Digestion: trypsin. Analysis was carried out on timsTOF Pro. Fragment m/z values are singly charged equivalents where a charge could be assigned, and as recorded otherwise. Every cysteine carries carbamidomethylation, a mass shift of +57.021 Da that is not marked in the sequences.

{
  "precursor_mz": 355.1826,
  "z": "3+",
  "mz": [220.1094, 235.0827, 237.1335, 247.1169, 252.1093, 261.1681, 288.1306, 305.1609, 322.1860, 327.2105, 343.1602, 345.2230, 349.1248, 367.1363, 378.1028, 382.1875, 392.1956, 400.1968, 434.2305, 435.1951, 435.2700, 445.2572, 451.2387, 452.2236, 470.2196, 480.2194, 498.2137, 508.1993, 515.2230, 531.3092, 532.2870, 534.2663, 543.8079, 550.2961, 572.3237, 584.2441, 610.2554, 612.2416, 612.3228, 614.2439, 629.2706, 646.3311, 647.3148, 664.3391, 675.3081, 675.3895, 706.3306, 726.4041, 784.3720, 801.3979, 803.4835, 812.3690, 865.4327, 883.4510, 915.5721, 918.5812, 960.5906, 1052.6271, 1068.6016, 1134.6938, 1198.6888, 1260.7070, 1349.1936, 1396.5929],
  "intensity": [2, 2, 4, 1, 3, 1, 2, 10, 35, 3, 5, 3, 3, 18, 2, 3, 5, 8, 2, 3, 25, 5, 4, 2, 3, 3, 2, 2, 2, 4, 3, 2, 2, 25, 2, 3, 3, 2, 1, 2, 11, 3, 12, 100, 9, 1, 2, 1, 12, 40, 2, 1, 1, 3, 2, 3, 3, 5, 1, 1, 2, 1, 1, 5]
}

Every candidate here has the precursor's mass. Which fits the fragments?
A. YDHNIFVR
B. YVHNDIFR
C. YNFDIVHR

B = YVHNDIFR. Count of matched b and y ions: 0 for A, 7 for B and 0 for C.

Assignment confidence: firm
Peak assignments: 322.1860: y2 +FR, 435.2700: y3 +I, 550.2961: y4 +D, 664.3391: y5 +N, 801.3979: y6 +H, 400.1968: b3 +YVH, 629.2706: b5 +ND, 305.1609: y2-NH3, 532.2870: y4-H2O, 646.3311: y5-H2O, 647.3148: y5-NH3, 784.3720: y6-NH3, 392.1956: y6-H2O++, 382.1875: b3-H2O, 612.2416: b5-NH3, 237.1335: internal VH, 252.1093: internal HN, 343.1602: internal NDI, 367.1363: internal HND, 480.2194: internal HNDI